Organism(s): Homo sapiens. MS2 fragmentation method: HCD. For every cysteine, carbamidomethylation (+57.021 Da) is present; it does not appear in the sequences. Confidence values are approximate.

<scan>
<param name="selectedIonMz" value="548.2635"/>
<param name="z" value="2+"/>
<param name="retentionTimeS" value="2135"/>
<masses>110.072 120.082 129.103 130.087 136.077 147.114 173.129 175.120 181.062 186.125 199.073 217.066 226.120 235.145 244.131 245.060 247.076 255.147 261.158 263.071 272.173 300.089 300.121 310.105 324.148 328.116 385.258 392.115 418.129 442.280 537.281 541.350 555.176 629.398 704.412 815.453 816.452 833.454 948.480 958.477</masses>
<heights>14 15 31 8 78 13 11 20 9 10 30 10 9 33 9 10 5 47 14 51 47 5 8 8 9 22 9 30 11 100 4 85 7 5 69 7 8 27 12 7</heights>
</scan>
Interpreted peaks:
- 136.08: imm Y
- 175.12: y1
- 199.07: b2-CH4SO
- 245.06: b2-H2O
- 255.15: y2-NH3
- 263.07: b2
- 272.17: y2
- 328.12: b3-CH4SO
- 385.26: y3
- 392.12: b3
- 442.28: y4
- 541.35: y5
- 555.18: b4
- 704.41: y6
- 815.45: y7-H2O
- 833.45: y7
- 948.48: y8
Assignment: M[Oxidation]DEYVGLPR
Certainty: 0.99
Monoisotopic mass: 1094.5066 Da | Share of listed intensity explained: 72% | Bonds covered: 8 of 8 | Precursor neutral mass: 1094.512 Da